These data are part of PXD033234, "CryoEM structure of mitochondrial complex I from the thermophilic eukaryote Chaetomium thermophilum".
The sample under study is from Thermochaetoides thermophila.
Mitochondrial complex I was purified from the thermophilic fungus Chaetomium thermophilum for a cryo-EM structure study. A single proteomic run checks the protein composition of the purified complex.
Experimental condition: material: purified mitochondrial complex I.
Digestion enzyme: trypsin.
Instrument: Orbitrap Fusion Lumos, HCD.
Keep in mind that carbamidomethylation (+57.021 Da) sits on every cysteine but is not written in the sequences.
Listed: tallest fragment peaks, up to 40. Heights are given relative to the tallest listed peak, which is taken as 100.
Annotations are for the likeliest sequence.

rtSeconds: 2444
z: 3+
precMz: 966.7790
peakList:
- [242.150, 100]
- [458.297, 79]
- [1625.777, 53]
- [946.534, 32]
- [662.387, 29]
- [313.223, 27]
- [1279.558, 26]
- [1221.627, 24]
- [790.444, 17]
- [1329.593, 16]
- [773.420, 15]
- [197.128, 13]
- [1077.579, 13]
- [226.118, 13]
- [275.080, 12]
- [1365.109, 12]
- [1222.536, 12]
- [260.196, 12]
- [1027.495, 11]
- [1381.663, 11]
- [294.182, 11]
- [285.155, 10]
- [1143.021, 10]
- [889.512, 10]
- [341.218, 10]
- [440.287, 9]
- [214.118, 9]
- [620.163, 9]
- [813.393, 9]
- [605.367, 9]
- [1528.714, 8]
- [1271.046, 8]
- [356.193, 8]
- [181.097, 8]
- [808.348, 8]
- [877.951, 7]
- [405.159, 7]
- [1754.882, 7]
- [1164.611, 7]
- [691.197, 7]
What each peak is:
214.118  internal VN
242.150  b3
260.196  y2
275.080  internal NC
285.155  internal AVN
294.182  y5-H2O²⁺
313.223  a4
341.218  b4
356.193  internal AAVN
405.159  internal PFC
440.287  y4-H2O
458.297  y4
605.367  y5
662.387  y6
773.420  y7-NH3
790.444  y7
813.393  y15²⁺
889.512  y8
946.534  y9
1027.495  y19²⁺
1077.579  y10
1164.611  y11
1221.627  y12
1222.536  y22²⁺
1271.046  y23-NH3²⁺
1279.558  y23²⁺
1381.663  y13
1528.714  y14
1625.777  y15
Match: VAAVNCDDDANKPFCGSMGVQGFPTLK
Certainty: very high
Molecular formula: C123H192N34O41S3 | Calculated monoisotopic mass: 2897.3146 Da | Precursor mass error: +0.2 ppm | Bond coverage: 17 of 26 | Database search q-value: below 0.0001 | Order not fixed by the main ion series: V1-A3, C6-D8, D9-K12, P24-T25, L26-K27